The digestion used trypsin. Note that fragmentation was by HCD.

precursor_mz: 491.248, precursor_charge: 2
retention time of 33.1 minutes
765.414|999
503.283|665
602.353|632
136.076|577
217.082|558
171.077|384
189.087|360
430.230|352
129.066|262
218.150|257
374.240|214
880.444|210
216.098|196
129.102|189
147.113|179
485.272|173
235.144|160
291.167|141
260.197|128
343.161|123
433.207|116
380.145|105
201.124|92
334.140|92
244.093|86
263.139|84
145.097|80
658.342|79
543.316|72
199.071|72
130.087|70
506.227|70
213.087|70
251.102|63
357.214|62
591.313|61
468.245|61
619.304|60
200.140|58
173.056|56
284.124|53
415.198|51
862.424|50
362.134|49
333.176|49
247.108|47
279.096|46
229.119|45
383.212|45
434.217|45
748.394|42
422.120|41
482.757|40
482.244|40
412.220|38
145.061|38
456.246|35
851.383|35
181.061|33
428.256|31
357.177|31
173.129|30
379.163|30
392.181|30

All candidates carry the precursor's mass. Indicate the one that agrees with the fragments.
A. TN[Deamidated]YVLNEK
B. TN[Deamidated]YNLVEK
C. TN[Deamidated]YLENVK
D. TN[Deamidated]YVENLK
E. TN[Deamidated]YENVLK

TN[Deamidated]YVENLK, choice D.

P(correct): 0.99
Assignments:
y1-H2O 129.102
y1-NH3 130.087
immonium Y 136.076
y1 147.113
a2 189.087
b2-H2O 199.071
int. VE-CO 201.124
int. EN-CO 216.098
b2 217.082
int. VE 229.119
int. YV-CO 235.144
int. EN 244.093
int. N[Deamidated]Y-CO 251.102
y2 260.197
int. YV 263.139
int. N[Deamidated]Y 279.096
int. VEN 343.161
int. ENL 357.177
y3-NH3 357.214
b3-H2O 362.134
y3 374.240
b3 380.145
y6 2+ 383.212
int. YVE 392.181
int. VENL 456.246
parent-H2O 2+ 482.244
y4-H2O 485.272
y4 503.283
int. YVEN 506.227
y5 602.353
y6-NH3 748.394
y6 765.414
y7-H2O 862.424
y7 880.444